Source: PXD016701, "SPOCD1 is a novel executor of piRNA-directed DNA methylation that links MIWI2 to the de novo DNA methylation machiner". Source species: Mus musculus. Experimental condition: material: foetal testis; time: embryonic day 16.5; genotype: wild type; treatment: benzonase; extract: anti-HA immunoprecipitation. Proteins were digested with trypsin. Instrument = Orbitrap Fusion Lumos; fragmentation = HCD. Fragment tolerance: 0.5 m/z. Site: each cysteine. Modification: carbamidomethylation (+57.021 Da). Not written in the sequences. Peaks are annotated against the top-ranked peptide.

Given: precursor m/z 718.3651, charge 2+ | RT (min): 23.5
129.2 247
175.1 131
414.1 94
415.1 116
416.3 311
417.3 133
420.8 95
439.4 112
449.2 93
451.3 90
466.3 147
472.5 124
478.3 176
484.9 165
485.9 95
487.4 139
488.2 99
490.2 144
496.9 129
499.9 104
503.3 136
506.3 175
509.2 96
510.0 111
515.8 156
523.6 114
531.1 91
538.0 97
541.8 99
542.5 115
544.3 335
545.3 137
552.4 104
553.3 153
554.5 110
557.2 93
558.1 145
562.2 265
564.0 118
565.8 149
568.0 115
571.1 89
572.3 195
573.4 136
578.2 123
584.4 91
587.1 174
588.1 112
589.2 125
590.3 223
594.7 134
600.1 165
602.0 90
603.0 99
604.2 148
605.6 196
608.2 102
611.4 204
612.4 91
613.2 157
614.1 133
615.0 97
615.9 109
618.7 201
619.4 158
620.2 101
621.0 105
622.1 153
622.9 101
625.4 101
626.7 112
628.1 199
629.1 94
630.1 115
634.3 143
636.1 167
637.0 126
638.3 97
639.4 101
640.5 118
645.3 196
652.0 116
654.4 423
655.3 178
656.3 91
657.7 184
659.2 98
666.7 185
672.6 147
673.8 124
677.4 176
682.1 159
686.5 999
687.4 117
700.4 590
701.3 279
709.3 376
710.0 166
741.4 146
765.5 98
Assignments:
478.3,y4
544.3,a5
572.3,b5
654.4,y12++
709.3,precursor-H2O++
Candidate: KAKEDSGNKPM(+15.99)SK (0.75); alternatively something unlisted (0.25)
Measured neutral mass: 1434.716 Da